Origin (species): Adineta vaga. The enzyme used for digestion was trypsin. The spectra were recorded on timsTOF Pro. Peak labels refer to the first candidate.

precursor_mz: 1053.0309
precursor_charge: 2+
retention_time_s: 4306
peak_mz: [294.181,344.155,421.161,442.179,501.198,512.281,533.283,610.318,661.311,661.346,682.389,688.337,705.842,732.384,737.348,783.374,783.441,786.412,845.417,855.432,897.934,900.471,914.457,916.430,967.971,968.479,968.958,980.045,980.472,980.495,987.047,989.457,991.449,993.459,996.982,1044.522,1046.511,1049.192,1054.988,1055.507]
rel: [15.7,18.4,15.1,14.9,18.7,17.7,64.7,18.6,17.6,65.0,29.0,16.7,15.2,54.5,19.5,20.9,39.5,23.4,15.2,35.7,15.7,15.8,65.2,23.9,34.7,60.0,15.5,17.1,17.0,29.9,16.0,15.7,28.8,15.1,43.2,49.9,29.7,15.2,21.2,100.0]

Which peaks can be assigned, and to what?
ion	m/z
y_2	294.181
y_4	512.281
y_6	682.389
y_7	783.441
y_16 2+	855.432
y_18 2+	967.971
b_5	533.283
b_6	661.346
b_7	732.384
b_10	991.449
b_18-NH3 2+	897.934
prec-NH3 2+	1044.522
internal QAGS	344.155
y_18 2+ isotope	968.479

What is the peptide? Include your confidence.
IGPQHQAGSDSLMTGLAFFK
ID confidence: confident

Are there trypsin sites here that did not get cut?
None.

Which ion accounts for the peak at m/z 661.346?
Ion: b_6. m/z: 661.346. Corresponds to the first 6 residues (IGPQHQ), charge 1+.